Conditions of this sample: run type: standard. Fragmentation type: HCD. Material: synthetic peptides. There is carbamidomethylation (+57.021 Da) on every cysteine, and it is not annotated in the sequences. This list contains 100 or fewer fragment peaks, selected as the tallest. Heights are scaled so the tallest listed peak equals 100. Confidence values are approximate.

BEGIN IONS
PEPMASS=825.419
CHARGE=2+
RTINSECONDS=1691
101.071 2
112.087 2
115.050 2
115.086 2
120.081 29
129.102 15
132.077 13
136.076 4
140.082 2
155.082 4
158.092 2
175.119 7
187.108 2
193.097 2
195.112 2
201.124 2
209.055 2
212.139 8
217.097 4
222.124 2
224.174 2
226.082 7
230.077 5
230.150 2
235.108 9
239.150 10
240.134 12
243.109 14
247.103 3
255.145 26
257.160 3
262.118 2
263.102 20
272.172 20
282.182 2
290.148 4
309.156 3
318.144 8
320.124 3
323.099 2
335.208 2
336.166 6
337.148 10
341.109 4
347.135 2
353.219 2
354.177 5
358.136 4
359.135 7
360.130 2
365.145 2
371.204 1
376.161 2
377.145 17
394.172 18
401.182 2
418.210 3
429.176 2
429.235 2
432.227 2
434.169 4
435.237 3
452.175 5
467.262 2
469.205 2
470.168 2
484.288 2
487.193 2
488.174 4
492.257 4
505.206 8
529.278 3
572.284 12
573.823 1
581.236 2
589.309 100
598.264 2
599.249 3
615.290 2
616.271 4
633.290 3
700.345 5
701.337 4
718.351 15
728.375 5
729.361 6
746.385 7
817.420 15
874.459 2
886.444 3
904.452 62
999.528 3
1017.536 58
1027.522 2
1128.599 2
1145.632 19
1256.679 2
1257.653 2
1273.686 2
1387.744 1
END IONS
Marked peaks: 101.071 [imm. Q] | 112.087 [imm. R-NH3] | 120.081 [imm. F] | 136.076 [imm. Y] | 155.082 [internal PG] | 158.092 [y(1)-NH3] | 175.119 [y(1)] | 187.108 [internal SV] | 201.124 [internal LS] | 230.077 [internal DN] | 235.108 [a(2)] | 243.109 [internal NQ] | 255.145 [y(2)-NH3] | 257.160 [internal QK] | 263.102 [b(2)] | 272.172 [y(2)] | 318.144 [internal PGY] | 358.136 [internal DNQ] | 359.135 [b(3)-H2O] | 371.204 [internal NQK] | 377.145 [b(3)] | 418.210 [y(3)-NH3] | 429.235 [internal LSVE] | 435.237 [y(3)] | 484.288 [internal NQKL] | 487.193 [b(4)-H2O] | 488.174 [b(4)-NH3] | 492.257 [y(4)] | 505.206 [b(4)] | 572.284 [y(5)-NH3] | 589.309 [y(5)] | 615.290 [b(5)-H2O] | 616.271 [b(5)-NH3] | 700.345 [y(6)-H2O] | 718.351 [y(6)] | 728.375 [b(6)-H2O] | 729.361 [b(6)-NH3] | 746.385 [b(6)] | 817.420 [y(7)] | 886.444 [y(8)-H2O] | 904.452 [y(8)] | 999.528 [y(9)-H2O] | 1017.536 [y(9)] | 1128.599 [y(10)-NH3] | 1145.632 [y(10)] | 1273.686 [y(11)] | 1387.744 [y(12)]
Top hit: FDNQKLSVEPGYPR
Match probability: 0.99
Other possibilities: n/a
Modifications: none; Chemical formula: C74H112N20O23; Calculated monoisotopic mass: 1648.8209 Da; Residues whose order the peaks leave open: F1-D2